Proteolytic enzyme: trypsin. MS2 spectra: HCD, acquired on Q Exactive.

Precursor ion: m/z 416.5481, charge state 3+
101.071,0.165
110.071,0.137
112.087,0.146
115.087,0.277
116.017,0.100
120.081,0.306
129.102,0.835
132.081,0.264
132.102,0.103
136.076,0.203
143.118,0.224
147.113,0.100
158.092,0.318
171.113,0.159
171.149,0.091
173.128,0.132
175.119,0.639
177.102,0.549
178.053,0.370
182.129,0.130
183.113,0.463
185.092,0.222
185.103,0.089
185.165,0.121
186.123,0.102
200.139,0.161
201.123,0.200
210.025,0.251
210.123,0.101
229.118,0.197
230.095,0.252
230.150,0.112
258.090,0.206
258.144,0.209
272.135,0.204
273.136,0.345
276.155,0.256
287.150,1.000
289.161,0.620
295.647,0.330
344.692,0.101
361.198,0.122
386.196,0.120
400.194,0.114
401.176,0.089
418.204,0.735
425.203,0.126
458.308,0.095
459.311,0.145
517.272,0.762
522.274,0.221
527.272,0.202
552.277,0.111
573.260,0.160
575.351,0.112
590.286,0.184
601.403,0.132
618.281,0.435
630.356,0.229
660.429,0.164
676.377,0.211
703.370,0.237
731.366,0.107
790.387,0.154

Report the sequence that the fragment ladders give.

Given a precursor m/z of 416.5481 and a charge of 3+, the neutral mass equals 1246.622 Da.

The y series is read from the C-terminus and starts from water plus a proton (19.018):
y1 175.119: +156.101 = R
y2 289.161: +114.042 = N
y3 418.204: +129.043 = E
y4 517.272: +99.068 = V
y5 630.356: +113.084 = L/I
y6 790.387: +160.031 = C(+57.02)
Intact peptide (MH+) less the final y ion: 457.24 = residues left unassigned

We read the b series from the N-terminus, starting from a proton (1.007):
b(n) 361.198: +360.191 = residues left unassigned
b(n) 618.281: +257.083 = a gap (could be C(+57.02) + P, or E + Q, in either order)
b(n) 731.366: +113.085 = L/I

From b 361.198, y 790.387 and the neutral mass: 97.05 = P

So far the sequence reads {360.191}PC(cam)LVENR, with masses in place of the unread parts. Any L could be I.

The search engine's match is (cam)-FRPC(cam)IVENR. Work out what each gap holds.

- (cam)-FR: calculated 360.191, observed 360.191
The whole peptide comes to 1246.624 Da, against 1246.622 measured.

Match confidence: 90%
Marked peaks:
112.09 R-NH3 immonium
120.08 F immonium
158.09 y1-NH3
175.12 y1
177.10 a1
272.14 y2-NH3
289.16 y2
361.20 b2
400.19 y3-H2O
401.18 y3-NH3
418.20 y3
517.27 y4
522.27 y8++
527.27 internal-RPC(cam)I
590.29 a4
618.28 b4
630.36 y5
703.37 a5
731.37 b5
790.39 y6